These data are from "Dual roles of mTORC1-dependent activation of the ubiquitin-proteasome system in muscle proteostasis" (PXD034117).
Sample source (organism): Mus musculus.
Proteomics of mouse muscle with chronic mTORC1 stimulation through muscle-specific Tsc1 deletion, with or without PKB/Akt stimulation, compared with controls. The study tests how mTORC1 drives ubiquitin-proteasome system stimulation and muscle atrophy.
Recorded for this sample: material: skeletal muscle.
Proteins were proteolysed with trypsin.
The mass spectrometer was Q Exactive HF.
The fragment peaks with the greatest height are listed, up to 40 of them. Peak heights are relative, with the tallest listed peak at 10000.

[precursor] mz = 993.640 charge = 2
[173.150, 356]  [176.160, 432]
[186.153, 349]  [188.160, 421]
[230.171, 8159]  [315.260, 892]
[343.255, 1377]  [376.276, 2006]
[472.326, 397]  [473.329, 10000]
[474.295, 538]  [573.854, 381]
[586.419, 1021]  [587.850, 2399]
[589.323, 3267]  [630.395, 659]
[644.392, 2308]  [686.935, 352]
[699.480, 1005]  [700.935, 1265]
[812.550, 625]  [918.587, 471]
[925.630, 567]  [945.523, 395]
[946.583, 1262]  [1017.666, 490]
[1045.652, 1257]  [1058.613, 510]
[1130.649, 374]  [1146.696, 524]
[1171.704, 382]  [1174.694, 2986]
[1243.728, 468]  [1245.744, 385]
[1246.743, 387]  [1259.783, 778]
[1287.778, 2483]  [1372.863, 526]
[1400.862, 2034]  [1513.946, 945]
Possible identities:
1. [+229.1629]-LMDK[+229.1629]VELLLPK[+229.1629] [0.99]
Modifications: a TMT 6/10/11-plex tag on the N-terminus, a TMT 6/10/11-plex tag on K4 and a TMT 6/10/11-plex tag on K11 | Chemical formula: C84[13C]12H167N16[15N]3O22S | Theoretical neutral mass: 1985.2567 Da | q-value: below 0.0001 | Protein match: Mitochondrial pyruvate carrier 2 (Mpc2, Q9D023) | Taxon: Mus musculus | Order not shown by the fragments: none
Peak annotations:
376.28 → y_1
473.33 → y_2
586.42 → y_3
699.48 → y_8 2+
343.26 → b_1
474.30 → b_2
589.32 → b_3
946.58 → b_4
1045.65 → b_5
1174.69 → b_6
587.85 → b_6 2+
1287.78 → b_7
644.39 → b_7 2+
1400.86 → b_8
700.94 → b_8 2+
1513.95 → b_9
315.26 → a_1
918.59 → a_4
1146.70 → a_6
1259.78 → a_7
1372.86 → a_8
230.17 → cleaved tag